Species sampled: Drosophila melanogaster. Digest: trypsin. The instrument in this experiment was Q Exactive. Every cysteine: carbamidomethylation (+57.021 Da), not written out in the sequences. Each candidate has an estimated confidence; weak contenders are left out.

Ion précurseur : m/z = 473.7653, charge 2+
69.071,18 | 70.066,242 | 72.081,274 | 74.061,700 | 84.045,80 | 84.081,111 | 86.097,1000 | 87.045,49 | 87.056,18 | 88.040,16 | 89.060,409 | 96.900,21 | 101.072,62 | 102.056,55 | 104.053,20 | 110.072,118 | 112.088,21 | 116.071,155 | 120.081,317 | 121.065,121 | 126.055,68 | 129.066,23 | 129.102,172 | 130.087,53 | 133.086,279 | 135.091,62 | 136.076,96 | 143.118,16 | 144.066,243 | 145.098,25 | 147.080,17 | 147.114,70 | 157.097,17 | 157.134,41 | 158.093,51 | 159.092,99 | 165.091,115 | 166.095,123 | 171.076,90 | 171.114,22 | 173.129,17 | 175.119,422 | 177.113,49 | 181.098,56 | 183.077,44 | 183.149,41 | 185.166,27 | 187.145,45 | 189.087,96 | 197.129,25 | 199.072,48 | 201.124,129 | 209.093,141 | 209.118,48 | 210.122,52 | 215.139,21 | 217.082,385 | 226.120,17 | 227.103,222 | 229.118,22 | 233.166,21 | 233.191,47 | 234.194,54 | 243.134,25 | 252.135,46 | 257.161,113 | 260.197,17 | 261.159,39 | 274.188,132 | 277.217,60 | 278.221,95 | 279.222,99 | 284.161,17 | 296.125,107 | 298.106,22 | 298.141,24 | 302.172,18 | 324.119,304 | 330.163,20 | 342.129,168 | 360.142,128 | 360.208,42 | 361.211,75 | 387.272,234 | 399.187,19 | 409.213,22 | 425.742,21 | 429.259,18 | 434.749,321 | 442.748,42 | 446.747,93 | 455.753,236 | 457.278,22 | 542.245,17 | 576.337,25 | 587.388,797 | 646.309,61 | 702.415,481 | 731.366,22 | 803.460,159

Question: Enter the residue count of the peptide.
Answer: Length: 8 residues.

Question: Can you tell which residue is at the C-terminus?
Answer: Arginine (R)

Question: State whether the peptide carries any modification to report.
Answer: Yes, list acetylation on the N-terminus.

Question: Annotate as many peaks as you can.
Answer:
imm(V)	72.081
imm(T)	74.061
imm(L/I)	86.097
imm(D)	88.040
imm(R-NH3)	112.088
a1	116.071
b1	144.066
y1-NH3	158.093
y1	175.119
b2-H2O	227.103
y2-NH3	257.161
y2	274.188
b3-H2O	342.129
b3	360.142
y3	387.272
y4-NH3	457.278
b5-H2O	542.245
y5	587.388
y6	702.415
y7	803.460

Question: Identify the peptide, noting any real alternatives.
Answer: (ac)-TTDISIVR, very strong

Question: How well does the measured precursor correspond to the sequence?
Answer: Calculated m/z: 473.7638; error: +3.1 ppm.

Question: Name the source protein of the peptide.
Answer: Spectrin beta chain (beta-Spec, Q00963), residues 2 to 9.

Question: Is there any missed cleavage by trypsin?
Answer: None.

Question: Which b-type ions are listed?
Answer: b1 and b3.